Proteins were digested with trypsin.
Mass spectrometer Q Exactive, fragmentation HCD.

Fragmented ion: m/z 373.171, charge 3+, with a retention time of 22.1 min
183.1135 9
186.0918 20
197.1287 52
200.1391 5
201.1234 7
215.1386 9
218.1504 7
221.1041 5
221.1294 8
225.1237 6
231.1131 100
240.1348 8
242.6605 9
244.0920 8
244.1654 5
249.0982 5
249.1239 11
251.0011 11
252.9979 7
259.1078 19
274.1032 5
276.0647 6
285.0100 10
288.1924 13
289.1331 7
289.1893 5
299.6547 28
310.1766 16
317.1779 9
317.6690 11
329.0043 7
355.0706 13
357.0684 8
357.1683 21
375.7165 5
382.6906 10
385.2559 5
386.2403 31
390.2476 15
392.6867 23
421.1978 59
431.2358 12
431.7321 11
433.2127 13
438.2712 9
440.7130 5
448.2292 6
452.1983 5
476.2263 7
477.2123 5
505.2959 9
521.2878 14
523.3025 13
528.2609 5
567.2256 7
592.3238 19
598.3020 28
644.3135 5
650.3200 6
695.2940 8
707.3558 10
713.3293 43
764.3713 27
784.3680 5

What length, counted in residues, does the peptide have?
The peptide is 9 residues long.

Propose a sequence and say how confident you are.
EFGADC[+57.0215]KYK (0.99)

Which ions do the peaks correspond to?
244.09: int(GAD) | 249.12: a2+ | 259.11: b2-H2O+ | 299.65: y4++ | 310.18: y2+ | 357.17: y5++ | 392.69: y6++ | 421.20: y7++ | 438.27: y3+ | 452.20: int(C[+57.0215]KY) | 567.23: int(DC[+57.0215]KY) | 598.30: y4+ | 713.33: y5+ | 784.37: y6+
Probable second peptide in the scan: FTTGDAMSKR (3+, m/z 371.85): 390.25: y3+ | 521.29: y4+ | 592.32: y5+ | 707.36: y6+ | 764.37: y7+